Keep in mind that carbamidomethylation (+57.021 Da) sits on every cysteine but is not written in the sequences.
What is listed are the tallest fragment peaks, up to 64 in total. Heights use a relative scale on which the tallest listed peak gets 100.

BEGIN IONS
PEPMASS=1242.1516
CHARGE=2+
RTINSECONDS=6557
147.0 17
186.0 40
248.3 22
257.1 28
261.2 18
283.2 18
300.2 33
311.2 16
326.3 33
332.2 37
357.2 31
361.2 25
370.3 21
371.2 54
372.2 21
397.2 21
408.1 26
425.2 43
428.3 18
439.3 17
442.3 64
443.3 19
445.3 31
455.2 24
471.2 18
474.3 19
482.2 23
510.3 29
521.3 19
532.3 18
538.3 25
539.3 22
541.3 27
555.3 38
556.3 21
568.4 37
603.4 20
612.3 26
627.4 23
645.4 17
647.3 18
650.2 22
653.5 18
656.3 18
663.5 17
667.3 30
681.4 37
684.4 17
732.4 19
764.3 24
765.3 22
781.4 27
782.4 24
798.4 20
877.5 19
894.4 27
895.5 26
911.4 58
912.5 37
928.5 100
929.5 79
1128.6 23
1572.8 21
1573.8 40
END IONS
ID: NANAALENLPEFASLPVEELITK
Est. probability: 99%
Also possible: none
Chemical formula: C111H179N27O37 | Calculated mass: 2482.2955 Da | Precursor mass error: -2.8 ppm | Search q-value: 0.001 | Observed mass: 2482.289 Da | Cleavage: one end was not made by the enzyme | Residues the ladder does not order: N1-A2, P10-A13, S14-L15, P16-V17, I21-T22
Ions assigned: 147.0 -> y1; 186.0 -> b2; 283.2 -> b3-NH3; 300.2 -> b3; 361.2 -> y3; 371.2 -> b4; 425.2 -> b5-NH3; 442.3 -> b5; 443.3 -> b5+i; 474.3 -> y4; 538.3 -> b6-NH3; 555.3 -> b6; 603.4 -> y5; 656.3 -> a7; 667.3 -> b7-NH3; 684.4 -> b7; 732.4 -> y6; 781.4 -> b8-NH3; 798.4 -> b8; 894.4 -> b9-NH3; 911.4 -> b9; 912.5 -> b9+i; 928.5 -> y8; 1128.6 -> y10; 1572.8 -> y14

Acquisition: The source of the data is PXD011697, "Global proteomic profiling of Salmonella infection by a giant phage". Sample details: organism: Salmonella enterica serovar Typhimurium; material: cells; medium: M9CA medium with glucose. Peptides were generated by digestion with trypsin. The mass spectrometer used for acquisition was Orbitrap Fusion Lumos. Expect fragment mass errors of up to 0.5 m/z.